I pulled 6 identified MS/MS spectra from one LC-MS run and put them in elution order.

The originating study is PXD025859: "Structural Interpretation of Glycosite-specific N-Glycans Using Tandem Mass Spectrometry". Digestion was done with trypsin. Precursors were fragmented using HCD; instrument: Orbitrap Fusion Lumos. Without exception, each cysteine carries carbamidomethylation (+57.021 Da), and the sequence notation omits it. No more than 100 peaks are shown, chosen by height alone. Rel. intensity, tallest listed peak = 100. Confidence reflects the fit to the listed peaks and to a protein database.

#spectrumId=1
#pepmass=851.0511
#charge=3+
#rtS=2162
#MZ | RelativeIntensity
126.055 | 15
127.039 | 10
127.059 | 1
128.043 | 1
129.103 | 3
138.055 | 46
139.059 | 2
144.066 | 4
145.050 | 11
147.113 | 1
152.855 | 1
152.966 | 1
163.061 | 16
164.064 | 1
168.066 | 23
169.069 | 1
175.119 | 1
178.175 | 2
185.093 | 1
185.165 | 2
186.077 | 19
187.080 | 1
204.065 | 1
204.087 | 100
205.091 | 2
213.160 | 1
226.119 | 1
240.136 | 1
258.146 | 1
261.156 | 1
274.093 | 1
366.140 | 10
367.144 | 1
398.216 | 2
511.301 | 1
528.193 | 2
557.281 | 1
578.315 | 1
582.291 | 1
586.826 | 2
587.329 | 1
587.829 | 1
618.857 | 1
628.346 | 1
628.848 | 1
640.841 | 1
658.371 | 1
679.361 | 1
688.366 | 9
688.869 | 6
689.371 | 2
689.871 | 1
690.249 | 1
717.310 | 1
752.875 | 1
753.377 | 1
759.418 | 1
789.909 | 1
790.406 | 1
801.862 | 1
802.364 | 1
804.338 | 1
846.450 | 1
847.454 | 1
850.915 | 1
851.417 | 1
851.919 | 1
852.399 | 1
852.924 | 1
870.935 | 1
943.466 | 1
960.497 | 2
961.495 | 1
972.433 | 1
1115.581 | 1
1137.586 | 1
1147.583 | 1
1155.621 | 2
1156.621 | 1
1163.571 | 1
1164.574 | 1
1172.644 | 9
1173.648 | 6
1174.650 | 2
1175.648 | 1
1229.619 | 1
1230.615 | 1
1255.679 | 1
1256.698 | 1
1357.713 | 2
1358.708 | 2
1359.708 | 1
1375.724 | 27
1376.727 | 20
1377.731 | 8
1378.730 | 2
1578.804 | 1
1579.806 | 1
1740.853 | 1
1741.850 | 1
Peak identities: 204.087 (HexNAc oxonium) | 138.055 (HexNAc fragment oxonium) | 1375.724 (Y1) | 168.066 (HexNAc-2H2O oxonium) | 1376.727 (Y1 iso1) | 186.077 (HexNAc-H2O oxonium) | 366.140 (HexHexNAc oxonium) | 1172.644 (Y0) | 688.366 (Y1^2) | 1377.731 (Y1 iso2) | 688.869 (Y1^2 iso1) | 1173.648 (Y0 iso1) | 144.066 (HexNAc fragment oxonium) | 129.103 (y1-H2O) | 398.216 (y3) | 689.371 (Y1^2 iso2) | 1378.730 (Y1 iso3) | 205.091 (HexNAc oxonium iso1) | 586.826 (Y0^2) | 528.193 (Hex2HexNAc oxonium) | 185.165 (a2) | 139.059 (HexNAc fragment oxonium iso1) | 960.497 (y8) | 1174.650 (Y0 iso2) | 846.450 (y7) | 1578.804 (Y2) | 511.301 (y4) | 587.329 (Y0^2 iso1) | 261.156 (y2) | 1579.806 (Y2 iso1) | 961.495 (y8 iso1) | 169.069 (HexNAc-2H2O oxonium iso1) | 847.454 (y7 iso1) | 587.829 (Y0^2 iso2) | 1175.648 (Y0 iso3) | 689.871 (Y1^2 iso3) | 367.144 (HexHexNAc oxonium iso1) | 187.080 (HexNAc-H2O oxonium iso1)
Sequence: LVNSTFLHNK, glycosylated (about 1378 Da of glycan, composition uncertain)
Chance of being right: 0.90
Other candidates: none found

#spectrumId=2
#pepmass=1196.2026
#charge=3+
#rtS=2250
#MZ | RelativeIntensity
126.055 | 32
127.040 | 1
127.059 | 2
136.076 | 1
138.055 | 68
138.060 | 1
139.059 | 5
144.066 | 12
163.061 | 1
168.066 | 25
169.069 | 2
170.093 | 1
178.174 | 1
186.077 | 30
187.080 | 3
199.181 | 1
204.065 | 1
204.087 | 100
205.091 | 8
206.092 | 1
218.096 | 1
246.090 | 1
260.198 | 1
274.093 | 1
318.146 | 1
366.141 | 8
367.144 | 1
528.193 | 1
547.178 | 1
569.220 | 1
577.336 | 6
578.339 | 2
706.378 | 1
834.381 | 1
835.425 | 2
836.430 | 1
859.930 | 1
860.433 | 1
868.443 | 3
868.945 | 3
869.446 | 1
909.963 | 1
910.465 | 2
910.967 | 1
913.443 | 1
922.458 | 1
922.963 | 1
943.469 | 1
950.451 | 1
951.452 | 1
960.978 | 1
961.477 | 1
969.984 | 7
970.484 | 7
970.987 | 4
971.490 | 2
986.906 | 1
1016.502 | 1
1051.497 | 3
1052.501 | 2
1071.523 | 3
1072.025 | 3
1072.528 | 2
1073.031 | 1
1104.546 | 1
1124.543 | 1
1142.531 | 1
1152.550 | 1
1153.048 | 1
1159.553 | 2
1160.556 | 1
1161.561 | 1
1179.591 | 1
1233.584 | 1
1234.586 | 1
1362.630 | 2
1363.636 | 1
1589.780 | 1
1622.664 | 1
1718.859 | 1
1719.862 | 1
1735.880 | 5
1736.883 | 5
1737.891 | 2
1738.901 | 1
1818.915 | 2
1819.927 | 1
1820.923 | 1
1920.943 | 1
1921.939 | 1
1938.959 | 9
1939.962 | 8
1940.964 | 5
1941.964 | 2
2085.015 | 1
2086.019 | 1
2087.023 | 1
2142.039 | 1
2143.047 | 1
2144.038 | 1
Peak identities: 204.087 (HexNAc oxonium) | 138.055 (HexNAc fragment oxonium) | 186.077 (HexNAc-H2O oxonium) | 168.066 (HexNAc-2H2O oxonium) | 144.066 (HexNAc fragment oxonium) | 1938.959 (Y1) | 366.141 (HexHexNAc oxonium) | 1939.962 (Y1 iso1) | 205.091 (HexNAc oxonium iso1) | 969.984 (Y1^2) | 970.484 (Y1^2 iso1) | 577.336 (y5) | 1735.880 (Y0) | 139.059 (HexNAc fragment oxonium iso1) | 1940.964 (Y1 iso2) | 1736.883 (Y0 iso1) | 970.987 (Y1^2 iso2) | 868.443 (Y0^2) | 1051.497 (y9) | 1071.523 (Y2^2) | 1072.025 (Y2^2 iso1) | 868.945 (Y0^2 iso1) | 187.080 (HexNAc-H2O oxonium iso1) | 1159.553 (b10) | 835.425 (y7) | 1072.528 (Y2^2 iso2) | 1737.891 (Y0 iso2) | 169.069 (HexNAc-2H2O oxonium iso1) | 578.339 (y5 iso1) | 1941.964 (Y1 iso3) | 1052.501 (y9 iso1) | 971.490 (Y1^2 iso3) | 950.451 (y8) | 367.144 (HexHexNAc oxonium iso1) | 869.446 (Y0^2 iso2) | 2143.047 (Y2 iso1) | 2142.039 (Y2) | 1160.556 (b10 iso1) | 706.378 (y6) | 2086.019 (Y1+Fuc iso1) | 260.198 (y2) | 1233.584 (Y4^2) | 206.092 (HexNAc oxonium iso2) | 199.181 (a2) | 1179.591 (y10) | 2085.015 (Y1+Fuc) | 2144.038 (Y2 iso2) | 836.430 (y7 iso1) | 2087.023 (Y1+Fuc iso2) | 1161.561 (b10 iso2) | 1738.901 (Y0 iso3) | 951.452 (y8 iso1) | 1073.031 (Y2^2 iso3) | 318.146 (internal PGY)
Sequence: IISENKTDEEPGYIK with an N-glycan of about 1851 Da, composition not settled
Chance of being right: 0.90
Other candidates: none found

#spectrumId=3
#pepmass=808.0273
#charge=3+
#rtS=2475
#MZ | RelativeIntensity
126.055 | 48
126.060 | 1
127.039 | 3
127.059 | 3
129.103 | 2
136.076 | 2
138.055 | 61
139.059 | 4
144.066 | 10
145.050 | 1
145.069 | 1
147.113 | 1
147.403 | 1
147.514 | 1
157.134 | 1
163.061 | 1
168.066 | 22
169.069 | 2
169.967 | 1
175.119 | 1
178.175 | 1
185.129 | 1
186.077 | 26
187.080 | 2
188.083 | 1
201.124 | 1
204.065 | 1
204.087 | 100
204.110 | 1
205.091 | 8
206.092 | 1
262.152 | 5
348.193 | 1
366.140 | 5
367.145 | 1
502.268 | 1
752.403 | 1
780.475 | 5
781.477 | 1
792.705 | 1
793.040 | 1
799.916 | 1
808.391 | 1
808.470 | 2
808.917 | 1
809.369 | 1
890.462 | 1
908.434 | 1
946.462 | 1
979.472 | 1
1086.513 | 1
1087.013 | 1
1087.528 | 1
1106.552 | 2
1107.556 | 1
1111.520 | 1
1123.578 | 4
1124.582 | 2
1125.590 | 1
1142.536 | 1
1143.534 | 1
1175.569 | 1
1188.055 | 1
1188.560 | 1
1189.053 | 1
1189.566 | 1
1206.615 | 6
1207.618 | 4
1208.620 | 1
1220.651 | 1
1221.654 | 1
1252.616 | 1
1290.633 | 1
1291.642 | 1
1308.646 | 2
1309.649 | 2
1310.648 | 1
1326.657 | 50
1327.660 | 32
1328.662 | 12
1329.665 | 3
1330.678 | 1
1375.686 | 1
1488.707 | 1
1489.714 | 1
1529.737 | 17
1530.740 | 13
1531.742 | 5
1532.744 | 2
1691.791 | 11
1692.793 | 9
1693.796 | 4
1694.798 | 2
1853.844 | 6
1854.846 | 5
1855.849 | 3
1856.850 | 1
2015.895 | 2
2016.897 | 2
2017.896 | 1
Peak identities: 204.087 (HexNAc oxonium) | 138.055 (HexNAc fragment oxonium) | 1326.657 (Y1) | 1327.660 (Y1 iso1) | 186.077 (HexNAc-H2O oxonium) | 168.066 (HexNAc-2H2O oxonium) | 1529.737 (Y2) | 1530.740 (Y2 iso1) | 1328.662 (Y1 iso2) | 1691.791 (Y3) | 144.066 (HexNAc fragment oxonium) | 1692.793 (Y3 iso1) | 205.091 (HexNAc oxonium iso1) | 1853.844 (Y4) | 1531.742 (Y2 iso2) | 1854.846 (Y4 iso1) | 366.140 (HexHexNAc oxonium) | 262.152 (y2) | 1693.796 (Y3 iso2) | 1123.578 (Y0) | 139.059 (HexNAc fragment oxonium iso1) | 1329.665 (Y1 iso3) | 1855.849 (Y4 iso2) | 1124.582 (Y0 iso1) | 187.080 (HexNAc-H2O oxonium iso1) | 136.076 (Imm-Y) | 169.069 (HexNAc-2H2O oxonium iso1) | 2016.897 (Y5 iso1) | 1694.798 (Y3 iso3) | 1532.744 (Y2 iso3) | 2015.895 (Y5) | 175.119 (y1) | 1856.850 (Y4 iso3) | 206.092 (HexNAc oxonium iso2) | 348.193 (b3) | 2017.896 (Y5 iso2) | 367.145 (HexHexNAc oxonium iso1) | 145.069 (HexNAc fragment oxonium iso1) | 1125.590 (Y0 iso2) | 188.083 (HexNAc-H2O oxonium iso2)
Sequence: LAYATINDSR with an N-glycan of about 1298 Da, composition not settled
Chance of being right: 0.90
Other candidates: none found

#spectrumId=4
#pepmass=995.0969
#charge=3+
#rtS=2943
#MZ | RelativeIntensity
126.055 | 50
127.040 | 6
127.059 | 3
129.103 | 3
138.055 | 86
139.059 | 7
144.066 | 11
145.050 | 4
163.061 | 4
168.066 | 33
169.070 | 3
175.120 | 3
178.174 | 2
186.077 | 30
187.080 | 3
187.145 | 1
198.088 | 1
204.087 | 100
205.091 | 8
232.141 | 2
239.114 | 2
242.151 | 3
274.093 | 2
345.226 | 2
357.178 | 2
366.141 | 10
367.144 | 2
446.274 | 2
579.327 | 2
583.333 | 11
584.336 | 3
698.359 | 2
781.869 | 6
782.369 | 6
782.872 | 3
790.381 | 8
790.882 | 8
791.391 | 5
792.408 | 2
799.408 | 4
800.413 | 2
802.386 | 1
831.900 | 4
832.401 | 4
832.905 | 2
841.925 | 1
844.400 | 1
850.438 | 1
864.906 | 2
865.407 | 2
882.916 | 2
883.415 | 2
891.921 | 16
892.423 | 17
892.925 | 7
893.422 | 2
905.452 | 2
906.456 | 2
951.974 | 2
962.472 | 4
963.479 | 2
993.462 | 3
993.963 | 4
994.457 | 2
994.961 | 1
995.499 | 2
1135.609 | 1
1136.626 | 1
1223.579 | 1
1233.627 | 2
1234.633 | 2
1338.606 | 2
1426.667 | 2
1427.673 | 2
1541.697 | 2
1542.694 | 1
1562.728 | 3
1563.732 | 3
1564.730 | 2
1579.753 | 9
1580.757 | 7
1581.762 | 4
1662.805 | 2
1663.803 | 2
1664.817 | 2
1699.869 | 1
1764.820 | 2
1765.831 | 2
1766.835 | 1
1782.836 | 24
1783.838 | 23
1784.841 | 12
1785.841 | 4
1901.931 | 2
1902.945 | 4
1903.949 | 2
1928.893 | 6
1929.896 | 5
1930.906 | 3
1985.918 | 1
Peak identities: 204.087 (HexNAc oxonium) | 138.055 (HexNAc fragment oxonium) | 168.066 (HexNAc-2H2O oxonium) | 186.077 (HexNAc-H2O oxonium) | 1782.836 (Y1) | 1783.838 (Y1 iso1) | 892.423 (Y1^2 iso1) | 891.921 (Y1^2) | 1784.841 (Y1 iso2) | 144.066 (HexNAc fragment oxonium) | 583.333 (y5) | 366.141 (HexHexNAc oxonium) | 1579.753 (Y0) | 205.091 (HexNAc oxonium iso1) | 790.381 (Y0^2) | 790.882 (Y0^2 iso1) | 892.925 (Y1^2 iso2) | 1580.757 (Y0 iso1) | 139.059 (HexNAc fragment oxonium iso1) | 1928.893 (Y1+Fuc) | 791.391 (Y0^2 iso2) | 1929.896 (Y1+Fuc iso1) | 799.408 (y7) | 1785.841 (Y1 iso3) | 962.472 (y8) | 993.963 (Y2^2 iso1) | 1581.762 (Y0 iso2) | 584.336 (y5 iso1) | 169.070 (HexNAc-2H2O oxonium iso1) | 187.080 (HexNAc-H2O oxonium iso1) | 993.462 (Y2^2) | 1930.906 (Y1+Fuc iso2) | 242.151 (b2) | 175.120 (y1) | 446.274 (y4) | 239.114 (internal HT) | 698.359 (y6) | 893.422 (Y1^2 iso3) | 232.141 (y2) | 357.178 (b3) | 963.479 (y8 iso1) | 367.144 (HexHexNAc oxonium iso1) | 800.413 (y7 iso1) | 1338.606 (y11) | 994.457 (Y2^2 iso2) | 345.226 (y3) | 1985.918 (Y2) | 994.961 (Y2^2 iso3) | 1223.579 (y10)
Sequence: IQDFN[Glycan:HexNAc3Hex4Fuc1]YTDHTLGR
Chance of being right: 0.90
Other candidates: none found
Chemical formula: C123H191N23O62
Intensity explained: 75%
Order not shown by the fragments: I1-Q2, F4-N5

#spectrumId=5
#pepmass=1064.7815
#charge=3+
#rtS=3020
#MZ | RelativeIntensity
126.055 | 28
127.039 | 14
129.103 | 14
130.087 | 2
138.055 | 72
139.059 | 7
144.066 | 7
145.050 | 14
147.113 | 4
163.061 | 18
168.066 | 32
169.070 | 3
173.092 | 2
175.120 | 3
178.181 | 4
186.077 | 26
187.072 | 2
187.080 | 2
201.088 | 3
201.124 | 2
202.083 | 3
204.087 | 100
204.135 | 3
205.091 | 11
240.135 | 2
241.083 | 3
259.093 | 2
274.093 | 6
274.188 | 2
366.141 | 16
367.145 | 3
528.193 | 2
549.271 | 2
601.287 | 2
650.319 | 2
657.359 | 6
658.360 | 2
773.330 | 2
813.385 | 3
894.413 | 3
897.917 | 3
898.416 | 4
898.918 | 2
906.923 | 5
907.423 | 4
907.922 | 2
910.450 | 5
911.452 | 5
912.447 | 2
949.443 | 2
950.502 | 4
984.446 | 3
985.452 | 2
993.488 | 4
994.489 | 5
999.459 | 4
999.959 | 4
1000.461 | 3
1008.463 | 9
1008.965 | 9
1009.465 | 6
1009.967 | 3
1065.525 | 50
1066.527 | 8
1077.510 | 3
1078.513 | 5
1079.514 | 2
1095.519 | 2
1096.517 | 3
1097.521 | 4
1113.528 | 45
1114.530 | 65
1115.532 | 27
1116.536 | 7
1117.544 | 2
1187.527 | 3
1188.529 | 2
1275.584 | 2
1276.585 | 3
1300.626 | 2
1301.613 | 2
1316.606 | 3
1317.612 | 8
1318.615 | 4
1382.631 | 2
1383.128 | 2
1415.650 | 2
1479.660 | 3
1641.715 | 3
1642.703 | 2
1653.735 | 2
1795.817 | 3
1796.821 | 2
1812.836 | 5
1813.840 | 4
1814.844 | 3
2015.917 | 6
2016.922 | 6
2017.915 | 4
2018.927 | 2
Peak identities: 204.087 (HexNAc oxonium) | 138.055 (HexNAc fragment oxonium) | 168.066 (HexNAc-2H2O oxonium) | 186.077 (HexNAc-H2O oxonium) | 366.141 (HexHexNAc oxonium) | 129.103 (y1-H2O) | 205.091 (HexNAc oxonium iso1) | 1008.463 (Y1^2) | 1008.965 (Y1^2 iso1) | 144.066 (HexNAc fragment oxonium) | 139.059 (HexNAc fragment oxonium iso1) | 2016.922 (Y1 iso1) | 2015.917 (Y1) | 1009.465 (Y1^2 iso2) | 906.923 (Y0^2) | 1812.836 (Y0) | 907.423 (Y0^2 iso1) | 1097.521 (y9) | 1813.840 (Y0 iso1) | 147.113 (y1) | 2017.915 (Y1 iso2) | 984.446 (y8) | 169.070 (HexNAc-2H2O oxonium iso1) | 1009.967 (Y1^2 iso3) | 367.145 (HexHexNAc oxonium iso1) | 1814.844 (Y0 iso2) | 813.385 (y6) | 601.287 (b5) | 907.922 (Y0^2 iso2) | 528.193 (Hex2HexNAc oxonium) | 650.319 (y5) | 187.080 (HexNAc-H2O oxonium iso1) | 985.452 (y8 iso1) | 130.087 (y1-NH3) | 549.271 (y4) | 201.124 (a2) | 2018.927 (Y1 iso3)
Sequence: EVKEDDIGNYTCELK plus an N-glycan near 1378 Da; its composition is open, taking the precursor as the M+1 isotope peak
Chance of being right: 0.90
Other candidates: none found

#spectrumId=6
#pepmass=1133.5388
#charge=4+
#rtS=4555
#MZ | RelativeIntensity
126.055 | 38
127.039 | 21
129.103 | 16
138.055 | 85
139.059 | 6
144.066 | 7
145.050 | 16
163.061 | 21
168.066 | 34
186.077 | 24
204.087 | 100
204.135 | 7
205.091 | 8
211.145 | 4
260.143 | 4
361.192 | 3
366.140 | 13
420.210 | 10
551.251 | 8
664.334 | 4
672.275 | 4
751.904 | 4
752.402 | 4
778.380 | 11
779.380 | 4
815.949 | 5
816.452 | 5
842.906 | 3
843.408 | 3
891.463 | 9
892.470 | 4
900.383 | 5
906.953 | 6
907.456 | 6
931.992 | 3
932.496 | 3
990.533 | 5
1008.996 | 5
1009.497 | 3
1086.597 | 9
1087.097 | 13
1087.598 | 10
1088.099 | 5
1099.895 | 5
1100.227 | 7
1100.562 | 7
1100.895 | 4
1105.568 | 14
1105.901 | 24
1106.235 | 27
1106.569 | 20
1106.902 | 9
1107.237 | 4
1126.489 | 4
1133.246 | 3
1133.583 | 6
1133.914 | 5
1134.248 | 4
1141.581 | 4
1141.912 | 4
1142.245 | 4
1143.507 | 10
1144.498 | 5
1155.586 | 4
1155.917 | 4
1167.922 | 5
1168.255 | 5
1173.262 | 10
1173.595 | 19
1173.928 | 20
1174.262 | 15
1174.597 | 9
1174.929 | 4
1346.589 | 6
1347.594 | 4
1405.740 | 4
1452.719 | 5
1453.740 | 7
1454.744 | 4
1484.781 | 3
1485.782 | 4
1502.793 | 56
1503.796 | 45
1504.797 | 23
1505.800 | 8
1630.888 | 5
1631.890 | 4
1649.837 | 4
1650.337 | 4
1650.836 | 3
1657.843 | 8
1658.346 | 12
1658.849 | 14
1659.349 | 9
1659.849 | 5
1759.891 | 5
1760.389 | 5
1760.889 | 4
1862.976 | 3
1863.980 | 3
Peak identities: 204.087 (HexNAc oxonium) | 138.055 (HexNAc fragment oxonium) | 1502.793 (y15) | 1503.796 (y15 iso1) | 168.066 (HexNAc-2H2O oxonium) | 1106.235 (Y0^3 iso2) | 186.077 (HexNAc-H2O oxonium) | 1105.901 (Y0^3 iso1) | 1504.797 (y15 iso2) | 1173.928 (Y1^3 iso2) | 1106.569 (Y0^3 iso3) | 1173.595 (Y1^3 iso1) | 129.103 (y1-H2O) | 1174.262 (Y1^3 iso3) | 1105.568 (Y0^3) | 1658.849 (Y0^2 iso2) | 1087.097 (y21^2 iso1) | 366.140 (HexHexNAc oxonium) | 1658.346 (Y0^2 iso1) | 778.380 (y7) | 1173.262 (Y1^3) | 1143.507 (b10) | 1087.598 (y21^2 iso2) | 420.210 (y4) | 1086.597 (y21^2) | 1659.349 (Y0^2 iso3) | 891.463 (y8) | 1657.843 (Y0^2) | 551.251 (y5) | 205.091 (HexNAc oxonium iso1) | 1505.800 (y15 iso3) | 144.066 (HexNAc fragment oxonium) | 204.135 (y2) | 139.059 (HexNAc fragment oxonium iso1) | 907.456 (b16^2 iso1) | 906.953 (b16^2) | 1452.719 (b13) | 1088.099 (y21^2 iso3) | 990.533 (y9) | 816.452 (y16^2 iso1) | 815.949 (y16^2) | 900.383 (b8) | 1630.888 (y16) | 779.380 (y7 iso1) | 751.904 (y15^2) | 1631.890 (y16 iso1) | 664.334 (y6) | 1485.782 (y15-H2O iso1) | 892.470 (y8 iso1) | 672.275 (b6) | 211.145 (internal PL) | 752.402 (y15^2 iso1) | 260.143 (internal MK) | 1405.740 (y14) | 1126.489 (b10-NH3) | 1862.976 (y18) | 1484.781 (y15-H2O) | 843.408 (b15^2 iso1) | 931.992 (y18^2) | 842.906 (b15^2) | 1863.980 (y18 iso1) | 932.496 (y18^2 iso1) | 361.192 (internal TMK)
Sequence: NGTHFDIDKDPLVTMKPGSGTLVINIMSEGK carrying about 1216 Da of N-glycan of unsettled composition
Chance of being right: 0.90
Other candidates: none found